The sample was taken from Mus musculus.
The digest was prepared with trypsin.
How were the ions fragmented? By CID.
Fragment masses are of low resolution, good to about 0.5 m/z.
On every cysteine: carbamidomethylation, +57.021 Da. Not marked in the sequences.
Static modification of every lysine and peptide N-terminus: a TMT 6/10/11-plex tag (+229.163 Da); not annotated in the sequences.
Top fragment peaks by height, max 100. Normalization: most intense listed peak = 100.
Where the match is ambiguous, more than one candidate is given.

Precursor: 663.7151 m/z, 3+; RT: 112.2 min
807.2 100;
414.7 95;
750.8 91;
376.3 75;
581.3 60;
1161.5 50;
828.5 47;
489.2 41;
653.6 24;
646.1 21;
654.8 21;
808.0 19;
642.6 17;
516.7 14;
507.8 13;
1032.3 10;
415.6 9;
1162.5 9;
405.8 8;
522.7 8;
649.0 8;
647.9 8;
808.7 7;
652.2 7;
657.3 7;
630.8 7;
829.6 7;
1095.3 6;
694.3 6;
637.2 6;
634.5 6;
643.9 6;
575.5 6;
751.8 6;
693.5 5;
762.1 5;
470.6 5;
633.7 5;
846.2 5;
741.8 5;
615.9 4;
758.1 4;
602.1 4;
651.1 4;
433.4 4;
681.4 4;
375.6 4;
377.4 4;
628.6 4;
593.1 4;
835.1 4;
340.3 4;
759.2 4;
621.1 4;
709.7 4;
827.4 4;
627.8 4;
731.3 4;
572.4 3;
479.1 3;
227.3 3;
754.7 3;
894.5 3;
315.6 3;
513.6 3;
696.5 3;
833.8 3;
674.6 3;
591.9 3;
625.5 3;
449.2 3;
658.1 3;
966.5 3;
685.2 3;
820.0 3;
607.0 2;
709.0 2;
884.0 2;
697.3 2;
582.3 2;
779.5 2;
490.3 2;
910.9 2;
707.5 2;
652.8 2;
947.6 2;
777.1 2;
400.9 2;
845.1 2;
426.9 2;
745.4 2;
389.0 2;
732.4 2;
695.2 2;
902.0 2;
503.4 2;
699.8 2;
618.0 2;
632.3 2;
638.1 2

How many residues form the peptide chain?
13 residues long.

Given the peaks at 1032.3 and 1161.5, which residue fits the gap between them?
Subtraction gives 129.2, which matches the residue mass of glutamate (E) (129.0).

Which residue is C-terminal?
Lysine, i.e. K.

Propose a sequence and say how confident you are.
SLTLDSWEPELLK
Reliability: confident
Competing matches: none in contention

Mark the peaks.
y1 376.3, y2 489.2, y5 828.5, y8++ 615.9, b7 1032.3, b7++ 516.7, b8 1161.5, b8++ 581.3, b11++ 750.8, b12++ 807.2, b7-H2O++ 507.8, b6-H2O++ or y5++ 414.7, y1 13C 377.4, y2 13C 490.3, y5 13C 829.6, b8 13C 1162.5

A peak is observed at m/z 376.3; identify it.
Ion y1 is the peak at m/z 376.3: the last residue (K), charge 1+.

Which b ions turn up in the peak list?
b7, b8, b11 and b12.

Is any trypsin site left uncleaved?
No missed sites.